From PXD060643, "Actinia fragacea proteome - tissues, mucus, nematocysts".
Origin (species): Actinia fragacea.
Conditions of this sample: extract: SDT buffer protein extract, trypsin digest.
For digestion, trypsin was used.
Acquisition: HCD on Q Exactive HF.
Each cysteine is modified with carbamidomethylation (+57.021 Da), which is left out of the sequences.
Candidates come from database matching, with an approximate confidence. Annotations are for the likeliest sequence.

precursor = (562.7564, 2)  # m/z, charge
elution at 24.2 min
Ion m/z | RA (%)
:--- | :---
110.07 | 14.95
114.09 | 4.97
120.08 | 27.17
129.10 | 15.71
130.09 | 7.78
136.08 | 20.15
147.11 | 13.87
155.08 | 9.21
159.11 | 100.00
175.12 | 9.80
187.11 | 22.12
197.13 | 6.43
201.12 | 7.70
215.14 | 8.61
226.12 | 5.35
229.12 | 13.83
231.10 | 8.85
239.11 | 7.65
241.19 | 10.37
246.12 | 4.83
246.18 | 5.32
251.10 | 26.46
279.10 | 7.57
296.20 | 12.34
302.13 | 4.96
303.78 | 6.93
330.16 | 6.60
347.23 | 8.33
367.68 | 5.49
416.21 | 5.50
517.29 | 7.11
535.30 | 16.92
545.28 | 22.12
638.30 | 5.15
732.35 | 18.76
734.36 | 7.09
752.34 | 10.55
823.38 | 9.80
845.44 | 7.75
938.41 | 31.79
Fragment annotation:
129.10,y1-H2O
130.09,y1-NH3
147.11,y1
159.11,a2
187.11,b2
302.13,b3
347.23,y3
638.30,y5
752.34,y6
823.38,y7
938.41,y8
Proposed peptide: SVDANCMSIK (very high, 99%)
Precursor mass error: -1.7 ppm
Backbone bonds with an ion: 6 of 9
Protein match: Fasciclin-2-like isoform X1 (LOC116302270, A0A6P8ILU3)
Neutral mass: 1123.498 Da
Termini: one end was not made by the enzyme
Residues the ladder does not order: S1-V2, C6-M7, S8-I9